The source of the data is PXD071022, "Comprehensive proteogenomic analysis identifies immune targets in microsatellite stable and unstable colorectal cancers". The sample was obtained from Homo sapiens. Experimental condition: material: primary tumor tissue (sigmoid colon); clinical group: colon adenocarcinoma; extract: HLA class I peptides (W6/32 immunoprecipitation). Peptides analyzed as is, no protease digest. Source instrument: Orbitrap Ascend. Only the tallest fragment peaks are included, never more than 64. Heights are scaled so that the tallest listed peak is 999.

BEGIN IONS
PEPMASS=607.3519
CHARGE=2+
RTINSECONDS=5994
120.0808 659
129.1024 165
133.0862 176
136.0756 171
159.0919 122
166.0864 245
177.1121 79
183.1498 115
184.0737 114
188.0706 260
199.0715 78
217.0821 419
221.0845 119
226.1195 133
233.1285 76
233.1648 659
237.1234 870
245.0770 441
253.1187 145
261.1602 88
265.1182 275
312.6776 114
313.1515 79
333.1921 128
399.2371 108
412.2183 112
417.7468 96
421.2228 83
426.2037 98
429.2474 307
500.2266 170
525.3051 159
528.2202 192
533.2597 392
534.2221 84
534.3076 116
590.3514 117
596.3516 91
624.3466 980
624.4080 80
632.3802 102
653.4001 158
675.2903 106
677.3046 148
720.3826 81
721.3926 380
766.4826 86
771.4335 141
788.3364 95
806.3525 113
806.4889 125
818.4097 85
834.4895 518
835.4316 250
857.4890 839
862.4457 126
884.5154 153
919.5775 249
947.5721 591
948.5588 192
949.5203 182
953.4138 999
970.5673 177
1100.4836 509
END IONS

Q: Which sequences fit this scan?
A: RELPQPLLTF
Probability correct: 99%

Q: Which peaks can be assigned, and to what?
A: 120.0808 imm. F, 166.0864 y1, 312.6776 b5++, 399.2371 b3, 417.7468 b7++, 590.3514 y5, 596.3516 a5, 624.3466 b5, 721.3926 b6, 806.4889 a7, 834.4895 b7, 919.5775 a8, 947.5721 b8

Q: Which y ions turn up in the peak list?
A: y1 and y5.

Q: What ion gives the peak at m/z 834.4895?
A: m/z 834.4895 = b7; the first 7 residues (RELPQPL), charge 1+.

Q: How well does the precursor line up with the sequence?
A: Error +2.1 ppm vs. calculated m/z 607.3506.